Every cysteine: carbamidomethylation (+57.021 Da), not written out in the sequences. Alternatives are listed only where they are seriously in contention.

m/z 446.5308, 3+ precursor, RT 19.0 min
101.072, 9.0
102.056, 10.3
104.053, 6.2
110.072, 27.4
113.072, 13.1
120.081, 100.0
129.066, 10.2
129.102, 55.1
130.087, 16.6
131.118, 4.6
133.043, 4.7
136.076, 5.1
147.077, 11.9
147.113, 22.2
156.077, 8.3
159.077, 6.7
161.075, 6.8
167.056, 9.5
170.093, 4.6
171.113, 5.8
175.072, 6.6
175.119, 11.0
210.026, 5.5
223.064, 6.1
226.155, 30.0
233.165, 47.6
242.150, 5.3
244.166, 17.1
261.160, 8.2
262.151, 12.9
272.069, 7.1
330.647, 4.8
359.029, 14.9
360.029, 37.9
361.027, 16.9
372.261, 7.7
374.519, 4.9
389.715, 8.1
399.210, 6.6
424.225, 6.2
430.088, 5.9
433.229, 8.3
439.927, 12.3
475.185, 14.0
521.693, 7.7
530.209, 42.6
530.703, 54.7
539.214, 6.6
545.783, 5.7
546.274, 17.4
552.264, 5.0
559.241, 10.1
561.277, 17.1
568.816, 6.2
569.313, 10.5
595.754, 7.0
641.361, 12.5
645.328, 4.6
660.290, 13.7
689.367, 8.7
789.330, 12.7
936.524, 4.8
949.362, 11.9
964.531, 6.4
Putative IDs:
* FLQCETCHSR [99%]
Mods: only the fixed ones | Formula: C54H84N18O18S2 | Monoisotopic mass: 1336.5652 Da | Precursor mass error: +4.0 ppm | Bond coverage: 9 of 9 | Protein: Eukaryotic translation initiation factor 2 subunit 2 (EIF2S2, P20042) | Residues whose order the peaks leave open: none
Peak identities: 175.12 -> y1; 262.15 -> y2; 399.21 -> y3; 559.24 -> y4; 660.29 -> y5; 330.65 -> y5++; 789.33 -> y6; 949.36 -> y7; 475.19 -> y7++; 539.21 -> y8++; 595.75 -> y9++; 261.16 -> b2; 530.70 -> y8-NH3++; 530.21 -> b8-NH3++; 233.17 -> a2; 242.15 -> internal LQ; 101.07 -> immonium Q; 102.06 -> immonium E; 110.07 -> immonium H; 120.08 -> immonium F; 133.04 -> immonium C(cam)

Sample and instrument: The sample under study is from Homo sapiens. Recorded for this sample: strain: HUVEC; material: endothelial cell lysate immunoprecipitate; treatment: untreated; time: 0 min; method: nanoLC-MS/MS Q Exactive, label-free DDA. Precursors were fragmented using HCD.